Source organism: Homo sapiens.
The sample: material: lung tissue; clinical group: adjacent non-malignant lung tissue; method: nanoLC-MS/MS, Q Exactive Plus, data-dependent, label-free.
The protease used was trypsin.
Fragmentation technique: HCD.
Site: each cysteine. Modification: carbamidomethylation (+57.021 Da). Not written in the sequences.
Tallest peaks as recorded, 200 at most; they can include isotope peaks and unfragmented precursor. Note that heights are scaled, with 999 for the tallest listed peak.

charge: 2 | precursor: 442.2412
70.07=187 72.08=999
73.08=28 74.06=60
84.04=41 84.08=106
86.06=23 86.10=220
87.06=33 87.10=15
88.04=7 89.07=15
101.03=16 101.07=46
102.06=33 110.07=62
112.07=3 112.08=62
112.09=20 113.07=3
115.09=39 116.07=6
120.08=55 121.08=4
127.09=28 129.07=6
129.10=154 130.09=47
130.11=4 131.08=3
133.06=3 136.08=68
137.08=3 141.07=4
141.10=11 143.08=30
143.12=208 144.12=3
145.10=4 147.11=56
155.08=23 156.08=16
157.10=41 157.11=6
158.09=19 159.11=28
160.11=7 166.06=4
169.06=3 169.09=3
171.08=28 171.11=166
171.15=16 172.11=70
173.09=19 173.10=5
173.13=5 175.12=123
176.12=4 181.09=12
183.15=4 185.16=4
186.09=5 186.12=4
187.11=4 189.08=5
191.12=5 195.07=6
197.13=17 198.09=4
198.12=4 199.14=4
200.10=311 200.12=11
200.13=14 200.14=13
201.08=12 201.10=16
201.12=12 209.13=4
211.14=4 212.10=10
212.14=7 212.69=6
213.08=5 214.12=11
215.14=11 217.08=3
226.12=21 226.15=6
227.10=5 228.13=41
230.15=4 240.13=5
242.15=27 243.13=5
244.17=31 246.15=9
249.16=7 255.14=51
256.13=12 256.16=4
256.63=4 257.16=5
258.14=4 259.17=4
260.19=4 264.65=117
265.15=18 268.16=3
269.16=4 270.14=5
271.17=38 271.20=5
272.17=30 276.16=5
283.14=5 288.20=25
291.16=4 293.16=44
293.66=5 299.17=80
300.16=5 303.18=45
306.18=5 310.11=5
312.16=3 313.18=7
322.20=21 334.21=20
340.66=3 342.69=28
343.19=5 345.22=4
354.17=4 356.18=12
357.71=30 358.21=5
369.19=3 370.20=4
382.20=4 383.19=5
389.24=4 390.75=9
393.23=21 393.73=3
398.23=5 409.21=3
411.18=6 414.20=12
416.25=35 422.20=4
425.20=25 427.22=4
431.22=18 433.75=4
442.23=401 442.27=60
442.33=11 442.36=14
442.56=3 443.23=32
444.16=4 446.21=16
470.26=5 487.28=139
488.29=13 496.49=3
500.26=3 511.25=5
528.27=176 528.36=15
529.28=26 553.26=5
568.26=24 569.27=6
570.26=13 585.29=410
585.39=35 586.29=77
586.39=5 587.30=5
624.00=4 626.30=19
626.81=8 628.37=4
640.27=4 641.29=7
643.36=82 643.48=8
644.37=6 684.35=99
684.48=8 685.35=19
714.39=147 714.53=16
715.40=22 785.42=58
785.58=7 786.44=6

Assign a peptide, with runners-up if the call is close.
* [Carbamyl]-GVVGPQGAR (0.98)

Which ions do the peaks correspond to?
70.07,P immonium
72.08,V immonium
73.08,V immonium M+1
84.04,Q-NH3 immonium
101.03,b1
101.07,Q immonium
112.09,R-NH3 immonium
157.11,y1-H2O
158.09,y1-NH3
172.11,a2
175.12,y1
176.12,y1 M+1
200.10,b2
246.15,y2
264.65,y5++
293.16,y6++
299.17,b3
303.18,y3
342.69,y7++
343.19,y7++ M+1

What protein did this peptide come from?
Collagen alpha-2(I) chain (COL1A2, P08123), residues 157 to 165.